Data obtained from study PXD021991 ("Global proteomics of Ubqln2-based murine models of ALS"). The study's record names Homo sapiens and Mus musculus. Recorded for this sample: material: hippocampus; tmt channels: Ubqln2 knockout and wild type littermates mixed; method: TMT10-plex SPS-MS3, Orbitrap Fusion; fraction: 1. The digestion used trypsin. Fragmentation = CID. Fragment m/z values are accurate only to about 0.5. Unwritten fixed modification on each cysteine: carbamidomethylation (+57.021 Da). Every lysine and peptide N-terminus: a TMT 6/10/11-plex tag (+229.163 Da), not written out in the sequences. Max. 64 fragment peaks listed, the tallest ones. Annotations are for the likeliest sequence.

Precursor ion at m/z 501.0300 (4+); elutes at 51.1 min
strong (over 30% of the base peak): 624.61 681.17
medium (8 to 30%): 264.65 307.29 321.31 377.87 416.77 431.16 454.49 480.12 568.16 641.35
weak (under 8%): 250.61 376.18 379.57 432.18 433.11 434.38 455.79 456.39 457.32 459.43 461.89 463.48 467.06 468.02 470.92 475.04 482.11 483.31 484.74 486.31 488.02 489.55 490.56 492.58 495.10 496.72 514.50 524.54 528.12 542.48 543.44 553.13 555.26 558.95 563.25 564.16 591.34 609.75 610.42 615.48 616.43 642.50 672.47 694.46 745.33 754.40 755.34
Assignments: 264.65 b3++, 321.31 b4++, 377.87 b5++, 416.77 y10+++, 431.16 b2, 432.18 b2 isotope, 454.49 y11+++, 568.16 y9++, 624.61 y10++, 641.35 b4, 642.50 b4 isotope, 681.17 y11++, 754.40 b5, 755.34 b5 isotope
First choice: SNPLILCNQIHHGLR
Confidence: 99%
Mods: only the fixed ones | Elemental formula: C84[13C]4H146N27[15N]O23S | Calculated monoisotopic mass: 2000.0941 Da | Intensity explained: 71% | Backbone bonds with an ion: 5 of 14 | Precursor neutral mass: 2000.091 Da | Residues the ladder does not order: S1-N2, C7-R15